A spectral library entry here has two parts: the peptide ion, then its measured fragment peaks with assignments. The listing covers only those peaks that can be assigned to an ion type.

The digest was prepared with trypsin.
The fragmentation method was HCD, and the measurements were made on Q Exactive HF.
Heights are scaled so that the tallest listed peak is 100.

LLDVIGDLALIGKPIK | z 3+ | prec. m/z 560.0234
<peaks>
129.102; 10 = y(1)-H2O
130.086; 9 = y(1)-NH3
147.113; 10 = y(1)
199.181; 100 = a(2)
227.175; 11 = b(2)
260.198; 5 = y(2)
286.139; 7 = internal-IGD
328.187; 9 = internal-LDV
342.202; 18 = b(3)
357.176; 7 = internal-GDLA
357.249; 21 = y(3)
542.364; 12 = y(5)
768.533; 9 = y(7)
839.571; 7 = y(8)
1124.706; 11 = y(11)
</peaks>
Estimated probability: 99%

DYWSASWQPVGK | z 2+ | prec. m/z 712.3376
<peaks>
101.071; 5 = Q immonium
129.102; 24 = y(1)-H2O
130.086; 12 = y(1)-NH3
136.076; 59 = Y immonium
147.113; 21 = y(1)
159.092; 100 = W immonium
169.134; 4 = internal-PV-CO
186.123; 6 = y(2)-H2O
187.109; 4 = y(2)-NH3
197.128; 10 = internal-PV
204.134; 27 = y(2)
251.102; 30 = a(2)
256.108; 3 = internal-WS-H2O
274.119; 6 = internal-WS
279.097; 13 = b(2)
303.204; 3 = y(3)
400.255; 52 = y(4)
511.289; 4 = y(5)-NH3
801.426; 12 = y(7)
872.463; 7 = y(8)
959.494; 16 = y(9)
</peaks>
Estimated probability: 99%

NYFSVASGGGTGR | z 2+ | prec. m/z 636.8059
<peaks>
120.081; 56 = F immonium
136.076; 68 = Y immonium
175.119; 19 = y(1)
250.119; 100 = a(2)
260.103; 10 = b(2)-H2O
278.114; 42 = b(2)
407.171; 8 = b(3)-H2O
408.155; 9 = b(3)-NH3
425.181; 34 = b(3)
447.233; 4 = y(5)
494.202; 15 = b(4)-H2O
504.253; 25 = y(6)
591.284; 40 = y(7)
662.322; 92 = y(8)
761.393; 25 = y(9)
848.423; 70 = y(10)
995.490; 61 = y(11)
</peaks>
Estimated probability: 99%